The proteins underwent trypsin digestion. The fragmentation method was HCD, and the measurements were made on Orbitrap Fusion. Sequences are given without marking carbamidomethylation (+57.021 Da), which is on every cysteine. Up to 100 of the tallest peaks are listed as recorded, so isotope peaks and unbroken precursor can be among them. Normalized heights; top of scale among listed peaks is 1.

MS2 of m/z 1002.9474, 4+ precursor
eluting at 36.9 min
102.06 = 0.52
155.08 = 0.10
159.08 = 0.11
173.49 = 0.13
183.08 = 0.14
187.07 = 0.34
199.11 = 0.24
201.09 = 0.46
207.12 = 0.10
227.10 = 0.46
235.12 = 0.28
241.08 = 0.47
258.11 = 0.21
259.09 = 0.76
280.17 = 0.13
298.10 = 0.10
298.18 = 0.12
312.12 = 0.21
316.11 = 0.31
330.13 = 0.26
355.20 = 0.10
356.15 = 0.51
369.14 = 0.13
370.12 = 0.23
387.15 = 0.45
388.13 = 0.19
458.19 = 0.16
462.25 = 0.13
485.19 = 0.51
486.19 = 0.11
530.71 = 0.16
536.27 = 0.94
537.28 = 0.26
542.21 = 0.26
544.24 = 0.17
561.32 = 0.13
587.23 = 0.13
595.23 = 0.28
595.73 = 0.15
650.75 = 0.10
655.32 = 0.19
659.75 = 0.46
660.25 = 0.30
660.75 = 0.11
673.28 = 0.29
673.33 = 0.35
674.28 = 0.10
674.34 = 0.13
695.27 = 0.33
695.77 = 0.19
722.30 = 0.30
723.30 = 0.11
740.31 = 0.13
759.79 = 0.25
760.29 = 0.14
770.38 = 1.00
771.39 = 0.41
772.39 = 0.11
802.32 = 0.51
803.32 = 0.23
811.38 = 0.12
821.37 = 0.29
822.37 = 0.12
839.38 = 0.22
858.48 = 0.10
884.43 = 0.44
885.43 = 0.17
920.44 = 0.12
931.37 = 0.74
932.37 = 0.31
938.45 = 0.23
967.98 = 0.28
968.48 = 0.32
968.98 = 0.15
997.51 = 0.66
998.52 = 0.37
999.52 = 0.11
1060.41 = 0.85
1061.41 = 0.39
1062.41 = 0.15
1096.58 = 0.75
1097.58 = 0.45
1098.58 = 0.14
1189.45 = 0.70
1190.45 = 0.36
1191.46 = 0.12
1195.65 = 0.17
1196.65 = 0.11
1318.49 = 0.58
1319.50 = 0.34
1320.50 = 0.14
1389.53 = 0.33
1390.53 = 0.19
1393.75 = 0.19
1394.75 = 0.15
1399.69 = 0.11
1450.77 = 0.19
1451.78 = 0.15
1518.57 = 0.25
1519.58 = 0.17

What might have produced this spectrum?
REEEEEEEEEAEAGEEAVPEEEGPTVVLNPHPSLGY (0.99)

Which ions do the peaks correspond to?
102.06 -> imm(E) | 155.08 -> int. GP | 159.08 -> int. GE-CO | 183.08 -> int. EA-H2O | 187.07 -> int. GE | 199.11 -> int. PT | 201.09 -> int. EA | 207.12 -> int. PH-CO | 227.10 -> int. PE | 235.12 -> int. PH | 241.08 -> int. EE-H2O | 258.11 -> int. EAG | 259.09 -> int. EE | 280.17 -> int. PTV-H2O | 298.10 -> int. GEE-H2O | 298.18 -> int. PTV | 312.12 -> int. EEA-H2O | 316.11 -> int. GEE | 330.13 -> int. EEA | 355.20 -> int. GPTV | 356.15 -> int. PEE | 370.12 -> int. EEE-H2O | 387.15 -> int. EAGE | 388.13 -> int. EEE | 462.25 -> int. LNPH | 485.19 -> int. PEEE | 486.19 -> int. PEEE iso1 | 530.71 -> b(8)^2+ | 536.27 -> y(5) | 537.28 -> y(5) iso1 | 542.21 -> int. PEEEG | 544.24 -> b(4) | 595.23 -> b(9)^2+ | 595.73 -> b(9)^2+ iso1 | 650.75 -> b(10)-H2O^2+ | 655.32 -> y(6)-H2O | 659.75 -> b(10)^2+ | 660.25 -> b(10)^2+ iso1 | 660.75 -> b(10)^2+ iso2 | 673.28 -> b(5) | 673.33 -> y(6) | 674.28 -> b(5) iso1 | 674.34 -> y(6) iso1 | 695.27 -> b(11)^2+ | 695.77 -> b(11)^2+ iso1 | 759.79 -> b(12)^2+ | 760.29 -> b(12)^2+ iso1 | 770.38 -> y(7) | 771.39 -> y(7) iso1 | 772.39 -> y(7) iso2 | 802.32 -> b(6) | 803.32 -> b(6) iso1 | 884.43 -> y(8) | 885.43 -> y(8) iso1 | 931.37 -> b(7) | 932.37 -> b(7) iso1 | 967.98 -> y(18)^2+ | 968.48 -> y(18)^2+ iso1 | 968.98 -> y(18)^2+ iso2 | 997.51 -> y(9) | 998.52 -> y(9) iso1 | 999.52 -> y(9) iso2 | 1060.41 -> b(8) | 1061.41 -> b(8) iso1 | 1062.41 -> b(8) iso2 | 1096.58 -> y(10) | 1097.58 -> y(10) iso1 | 1098.58 -> y(10) iso2 | 1189.45 -> b(9) | 1190.45 -> b(9) iso1 | 1191.46 -> b(9) iso2 | 1195.65 -> y(11) | 1196.65 -> y(11) iso1 | 1318.49 -> b(10) | 1319.50 -> b(10) iso1 | 1320.50 -> b(10) iso2 | 1389.53 -> b(11) | 1390.53 -> b(11) iso1 | 1393.75 -> y(13) | 1394.75 -> y(13) iso1 | 1450.77 -> y(14) | 1451.78 -> y(14) iso1 | 1518.57 -> b(12) | 1519.58 -> b(12) iso1

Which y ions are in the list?
y5, y6, y7, y8, y9, y10, y11, y13, y14 and y18.

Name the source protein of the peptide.
Chromogranin-A (CHGA, P10645), residues 227 to 262.

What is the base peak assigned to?
The ion at m/z 770.38 is y(7), corresponding to the last 7 residues (PHPSLGY), charge 1+.